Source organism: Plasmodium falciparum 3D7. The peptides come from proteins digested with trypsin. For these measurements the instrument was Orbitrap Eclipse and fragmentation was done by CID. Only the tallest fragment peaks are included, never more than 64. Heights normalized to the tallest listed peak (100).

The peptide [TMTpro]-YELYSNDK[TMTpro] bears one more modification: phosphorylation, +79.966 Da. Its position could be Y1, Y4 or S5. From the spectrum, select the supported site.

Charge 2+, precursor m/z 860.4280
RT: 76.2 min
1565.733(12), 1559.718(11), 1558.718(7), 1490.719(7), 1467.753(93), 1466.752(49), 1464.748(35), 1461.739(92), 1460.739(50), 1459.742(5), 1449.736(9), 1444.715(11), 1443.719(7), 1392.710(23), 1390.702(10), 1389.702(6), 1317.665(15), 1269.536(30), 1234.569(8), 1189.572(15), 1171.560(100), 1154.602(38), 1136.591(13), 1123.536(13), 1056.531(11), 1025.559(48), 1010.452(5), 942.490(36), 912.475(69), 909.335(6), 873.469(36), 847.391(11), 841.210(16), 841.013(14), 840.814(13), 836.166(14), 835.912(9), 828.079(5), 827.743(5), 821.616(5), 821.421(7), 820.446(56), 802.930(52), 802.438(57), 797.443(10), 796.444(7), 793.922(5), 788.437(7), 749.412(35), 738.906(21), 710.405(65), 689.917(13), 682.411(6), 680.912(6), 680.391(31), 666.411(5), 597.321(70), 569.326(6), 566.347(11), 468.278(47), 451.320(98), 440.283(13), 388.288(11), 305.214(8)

Modified at S5: [TMTpro]-YELYS[Phospho]NDK[TMTpro]. Placement on S5 fits y4 at 847.391 and b4 at 873.469; placement on Y4 does not. The assignment to S5 agrees with b1 at 468.278, b2 at 597.321 and b3 at 710.405, while the assignment to Y1 does not.

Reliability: 0.99
Fragment matches: y1 451.320, y2 566.347, y3 680.391, y4 847.391, y5 1010.452, y6 1123.536, b1 468.278, b2 597.321, b3 710.405, b4 873.469, b7 1269.536, y4-H3PO4 749.412, y5-H3PO4 912.475, y6-H3PO4 1025.559, y7-H3PO4 1154.602, y7-H2O 1234.569, b5-H3PO4 942.490, b6-H3PO4 1056.531, b7-H3PO4 1171.560, a1 440.283, a2 569.326, a3 682.411, cleaved tag 305.214